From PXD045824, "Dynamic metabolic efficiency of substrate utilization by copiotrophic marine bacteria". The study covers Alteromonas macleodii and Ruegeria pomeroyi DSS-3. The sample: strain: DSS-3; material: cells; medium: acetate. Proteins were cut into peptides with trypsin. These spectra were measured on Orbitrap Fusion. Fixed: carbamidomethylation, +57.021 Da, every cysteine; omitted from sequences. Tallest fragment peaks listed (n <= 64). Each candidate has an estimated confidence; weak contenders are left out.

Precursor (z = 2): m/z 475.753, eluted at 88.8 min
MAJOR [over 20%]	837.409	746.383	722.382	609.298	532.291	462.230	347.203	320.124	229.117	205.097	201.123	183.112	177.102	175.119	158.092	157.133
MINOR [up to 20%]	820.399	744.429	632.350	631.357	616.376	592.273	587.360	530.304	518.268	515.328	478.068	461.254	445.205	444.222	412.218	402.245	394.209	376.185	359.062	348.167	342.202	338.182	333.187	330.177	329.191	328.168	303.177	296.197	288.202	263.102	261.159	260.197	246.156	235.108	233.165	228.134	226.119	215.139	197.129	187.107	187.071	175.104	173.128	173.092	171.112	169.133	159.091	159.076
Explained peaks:
ion	m/z
y1+ +R	175.119
y2+ +A	246.156
y3+ +T	347.203
y4+ +D	462.230
y5+ +F	609.298
y6+ +L	722.382
y7+ +D	837.409
b2+ +LD	229.117
b3+ +L	342.202
y1-NH3+	158.092
y3-H2O+	329.191
y3-NH3+	330.177
y4-H2O+	444.222
y4-NH3+	445.205
y5-NH3+	592.273
a2+	201.123
TA internal	173.092
LF-CO internal	233.165
FD-CO internal	235.108
LF internal	261.159
FD internal	263.102
DLF internal	376.185
Suggested sequence: LDLFDTAR
Certainty: highly likely
Modified residues: none
Chemical formula: C42H67N11O14
Share of listed intensity explained: 60%
Bonds covered: 7 of 7
Source protein: Coproporphyrinogen-III oxidase (hemN, Q5LMN1)
Organism: Ruegeria pomeroyi
Stretches of unproven order: none